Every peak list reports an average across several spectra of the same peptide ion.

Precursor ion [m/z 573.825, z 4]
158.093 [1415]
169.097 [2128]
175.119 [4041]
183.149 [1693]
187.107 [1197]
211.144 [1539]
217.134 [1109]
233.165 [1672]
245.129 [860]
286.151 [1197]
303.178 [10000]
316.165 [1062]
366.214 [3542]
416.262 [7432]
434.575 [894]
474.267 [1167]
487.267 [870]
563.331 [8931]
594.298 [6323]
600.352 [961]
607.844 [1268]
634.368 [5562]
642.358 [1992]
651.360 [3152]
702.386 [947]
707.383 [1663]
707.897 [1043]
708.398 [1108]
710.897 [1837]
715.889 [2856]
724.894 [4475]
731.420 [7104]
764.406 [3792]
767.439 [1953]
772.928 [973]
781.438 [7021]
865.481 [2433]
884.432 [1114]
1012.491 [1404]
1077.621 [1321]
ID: FPNKIINIHHSFLPAFIGAR, confident
Chemical formula: C110H166N30O24
Intensity explained: 77%
Backbone bonds with an ion: 13 of 19
Protein match: Formyltetrahydrofolate deformylase (purU, P37051)
Stretches of unproven order: F1-P2, N3-K4, I6-H9, G18-A19
Fragment matches: 303.178 (y_3), 563.331 (y_5), 416.262 (y_4), 731.420 (y_7), 781.438 (b_13 2+), 634.368 (y_6), 724.894 (b_12 2+), 175.119 (y_1), 366.214 (y_7 2+), 651.360 (b_11 2+), 715.889 (b_12-H2O 2+), 865.481 (b_15 2+), 169.097 (int(PA)), 642.358 (b_11-H2O 2+), 183.149 (int(LP-CO)), 211.144 (int(LP)), 158.093 (y_1-NH3), 1077.621 (b_9), 607.844 (b_10 2+), 286.151 (y_3-NH3), 217.134 (a_2), 316.165 (int(PAF)), 772.928 (b_13-NH3 2+), 600.352 (b_5), 434.575 (b_11 3+), 487.267 (b_4), 245.129 (b_2)

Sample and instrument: The sample was obtained from Escherichia coli. Fragmentation = HCD.